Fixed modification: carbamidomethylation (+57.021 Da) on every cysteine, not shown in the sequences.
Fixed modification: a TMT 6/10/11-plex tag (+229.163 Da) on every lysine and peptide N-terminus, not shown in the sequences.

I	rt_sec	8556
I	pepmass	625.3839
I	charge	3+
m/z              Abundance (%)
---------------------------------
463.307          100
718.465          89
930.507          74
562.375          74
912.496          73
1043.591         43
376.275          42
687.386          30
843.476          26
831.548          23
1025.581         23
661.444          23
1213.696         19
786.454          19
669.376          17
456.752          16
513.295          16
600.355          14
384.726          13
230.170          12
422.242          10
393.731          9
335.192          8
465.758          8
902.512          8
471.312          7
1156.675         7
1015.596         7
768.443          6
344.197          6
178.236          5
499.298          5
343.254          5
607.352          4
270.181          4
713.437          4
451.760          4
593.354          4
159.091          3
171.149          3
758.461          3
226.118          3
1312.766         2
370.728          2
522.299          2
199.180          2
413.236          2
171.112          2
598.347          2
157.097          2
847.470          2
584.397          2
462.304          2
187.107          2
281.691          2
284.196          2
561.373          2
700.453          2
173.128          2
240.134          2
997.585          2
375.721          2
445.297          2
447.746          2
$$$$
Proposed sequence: IQESVGSIIGVVSK
Est. probability: 0.99
Mods: only the fixed ones
Theoretical neutral mass: 1873.1290 Da
Error: +0.5 ppm
Intensity explained: 84%
Cleavages seen: 13 of 13
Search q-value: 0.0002
From protein: Hydroxysteroid 17-beta dehydrogenase 4 (HSD17B4, A0ABI7YI61)
Protein's organism: Felis catus
Measured neutral mass: 1873.130 Da
Stretches of unproven order: none
Peak assignments: y2 at 463.307; y5 at 718.465; b7 at 930.507; y3 at 562.375; b7-18 at 912.496; b8 at 1043.591; y1 at 376.275; b4 at 687.386; b6 at 843.476; y6 at 831.548; b8-18 at 1025.581; y4 at 661.444; b10 at 1213.696; b5 at 786.454; b4-18 at 669.376; b3 at 600.355; cleaved tag at 230.170; a7 at 902.512; b2 at 471.312; b9 at 1156.675; a8 at 1015.596; b5-18 at 768.443; b1 at 343.254; internal-IGV at 270.181; a5 at 758.461; b11 at 1312.766; internal-IG at 171.112; internal-VG at 157.097; internal-SV at 187.107; y3^2 at 281.691; internal-IIG at 284.196; y5-18 at 700.453; y2-18 at 445.297

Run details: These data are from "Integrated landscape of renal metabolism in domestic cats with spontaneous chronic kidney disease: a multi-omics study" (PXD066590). The sample was taken from Felis catus. Experimental condition: material: kidney medulla. For digestion, trypsin was used. The instrument used was Orbitrap Fusion Lumos.